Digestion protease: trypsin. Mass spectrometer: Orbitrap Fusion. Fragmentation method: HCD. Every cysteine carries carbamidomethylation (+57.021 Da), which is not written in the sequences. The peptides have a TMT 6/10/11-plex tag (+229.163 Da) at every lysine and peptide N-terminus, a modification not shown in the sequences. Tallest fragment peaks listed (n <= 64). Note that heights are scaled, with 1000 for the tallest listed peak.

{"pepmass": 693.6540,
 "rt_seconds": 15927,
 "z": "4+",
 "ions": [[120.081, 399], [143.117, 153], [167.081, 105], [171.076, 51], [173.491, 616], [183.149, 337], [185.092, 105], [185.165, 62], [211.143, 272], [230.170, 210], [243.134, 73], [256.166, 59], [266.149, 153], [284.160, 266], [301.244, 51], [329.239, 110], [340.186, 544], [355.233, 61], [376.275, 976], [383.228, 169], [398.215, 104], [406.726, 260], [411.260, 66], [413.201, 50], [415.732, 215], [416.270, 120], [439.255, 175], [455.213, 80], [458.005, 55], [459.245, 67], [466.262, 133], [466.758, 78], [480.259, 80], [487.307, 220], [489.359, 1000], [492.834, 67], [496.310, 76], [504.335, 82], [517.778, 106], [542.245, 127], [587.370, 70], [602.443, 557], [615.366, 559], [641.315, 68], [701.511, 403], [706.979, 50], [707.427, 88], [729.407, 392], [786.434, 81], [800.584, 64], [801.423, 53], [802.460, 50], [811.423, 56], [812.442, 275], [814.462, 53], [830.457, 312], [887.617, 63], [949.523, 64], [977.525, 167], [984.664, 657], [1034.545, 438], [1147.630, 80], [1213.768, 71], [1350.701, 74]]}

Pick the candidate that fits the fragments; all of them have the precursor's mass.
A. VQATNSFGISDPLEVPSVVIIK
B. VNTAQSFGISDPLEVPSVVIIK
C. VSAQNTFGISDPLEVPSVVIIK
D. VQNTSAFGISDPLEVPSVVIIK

C, that is, VSAQNTFGISDPLEVPSVVIIK. Looking at matched b and y ions, we get 13 for A, 14 for B, 17 for C and 13 for D.

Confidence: confident
Matched peaks:
imm F 120.081
int. PS-H2O 167.081
int. PL-CO 183.149
int. PS 185.092
int. PL 211.143
tag ion 230.170
int. LE 243.134
int. VPS-H2O 266.149
int. VPS 284.160
a1 301.244
b1 329.239
int. PLE 340.186
y1 376.275
int. VPSV 383.228
int. ISDP 413.201
b2 416.270
int. PLEV 439.255
int. DPLE 455.213
b3 487.307
y2 489.359
y7(2+) 492.834
int. PSVVI 496.310
a4 587.370
y3 602.443
b4 615.366
y4 701.511
b5 729.407
y5 800.584
a6 802.460
b6-H2O 812.442
b6 830.457
y6 887.617
b7 977.525
y7 984.664
b8 1034.545
b9 1147.630